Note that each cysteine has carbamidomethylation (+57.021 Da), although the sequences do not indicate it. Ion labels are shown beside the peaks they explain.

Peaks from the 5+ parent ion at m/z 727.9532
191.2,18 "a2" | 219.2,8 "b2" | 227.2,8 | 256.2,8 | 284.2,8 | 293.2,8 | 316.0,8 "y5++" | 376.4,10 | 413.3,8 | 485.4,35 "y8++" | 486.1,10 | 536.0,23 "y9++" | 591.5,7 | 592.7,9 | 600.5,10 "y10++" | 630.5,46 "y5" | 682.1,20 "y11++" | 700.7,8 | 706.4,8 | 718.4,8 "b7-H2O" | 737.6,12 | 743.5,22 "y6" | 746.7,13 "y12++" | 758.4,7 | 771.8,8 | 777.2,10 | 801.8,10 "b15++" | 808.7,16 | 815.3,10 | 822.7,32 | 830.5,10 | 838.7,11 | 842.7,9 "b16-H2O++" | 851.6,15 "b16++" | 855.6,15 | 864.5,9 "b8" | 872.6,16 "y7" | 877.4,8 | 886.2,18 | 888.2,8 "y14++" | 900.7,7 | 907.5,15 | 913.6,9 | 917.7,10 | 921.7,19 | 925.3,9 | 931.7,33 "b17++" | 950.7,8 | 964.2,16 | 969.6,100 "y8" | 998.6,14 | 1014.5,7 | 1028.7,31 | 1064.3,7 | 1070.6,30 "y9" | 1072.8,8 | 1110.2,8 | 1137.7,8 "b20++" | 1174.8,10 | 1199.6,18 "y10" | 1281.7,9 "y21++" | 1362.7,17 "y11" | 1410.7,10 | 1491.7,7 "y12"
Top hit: SMTSNSQKPLASRVDVCPWEYETPELPKTER (90%)
Mods: only the fixed ones | Theoretical neutral mass: 3634.7396 Da | Mass error: -2.7 ppm | Bond coverage: 14 of 30 | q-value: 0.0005 | Source protein: Metabotropic glycine receptor (GPR158, A0A6J0U8M7) | Protein positions: 1151-1181 | Protein's organism: Pogona vitticeps | Order taken from the database: S1-M2, T3-K8, P9-L10, A11-D15, P18-W19, P27-R31

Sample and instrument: Sample source (organism): Pogona vitticeps. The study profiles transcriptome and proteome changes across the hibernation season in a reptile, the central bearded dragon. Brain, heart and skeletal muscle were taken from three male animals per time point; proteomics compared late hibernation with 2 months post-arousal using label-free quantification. The digesting enzyme was trypsin. MS/MS acquired on Orbitrap Fusion Lumos. Low-resolution MS/MS; allow 0.5 m/z on fragment masses.